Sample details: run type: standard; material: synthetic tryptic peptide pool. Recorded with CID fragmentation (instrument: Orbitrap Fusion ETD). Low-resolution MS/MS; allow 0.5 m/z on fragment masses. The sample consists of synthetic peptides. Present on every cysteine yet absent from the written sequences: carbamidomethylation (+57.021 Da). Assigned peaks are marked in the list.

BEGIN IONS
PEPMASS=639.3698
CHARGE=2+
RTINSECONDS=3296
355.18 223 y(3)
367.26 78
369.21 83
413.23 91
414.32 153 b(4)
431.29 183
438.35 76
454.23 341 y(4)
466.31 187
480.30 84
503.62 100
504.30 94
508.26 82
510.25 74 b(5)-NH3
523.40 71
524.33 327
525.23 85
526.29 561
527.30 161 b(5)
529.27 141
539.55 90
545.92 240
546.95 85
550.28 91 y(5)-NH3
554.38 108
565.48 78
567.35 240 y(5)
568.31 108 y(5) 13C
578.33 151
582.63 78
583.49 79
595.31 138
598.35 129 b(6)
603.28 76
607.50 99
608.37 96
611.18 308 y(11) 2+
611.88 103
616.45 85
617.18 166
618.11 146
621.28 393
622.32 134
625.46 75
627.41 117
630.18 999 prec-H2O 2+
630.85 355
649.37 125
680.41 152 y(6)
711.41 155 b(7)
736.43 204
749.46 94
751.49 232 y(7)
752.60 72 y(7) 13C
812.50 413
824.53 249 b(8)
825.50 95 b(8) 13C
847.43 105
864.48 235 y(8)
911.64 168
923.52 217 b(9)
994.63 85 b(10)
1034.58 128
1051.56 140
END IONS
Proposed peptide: GQDLLALIVAQH
Assignment confidence: confident, 99%
Calculated monoisotopic mass: 1276.7139 Da; Precursor error: +8.7 ppm; Intensity explained: 40%; Neutral mass: 1276.725 Da; Peptide ends: one end was not made by the enzyme; Stretches of unproven order: Q2-L4, Q11-H12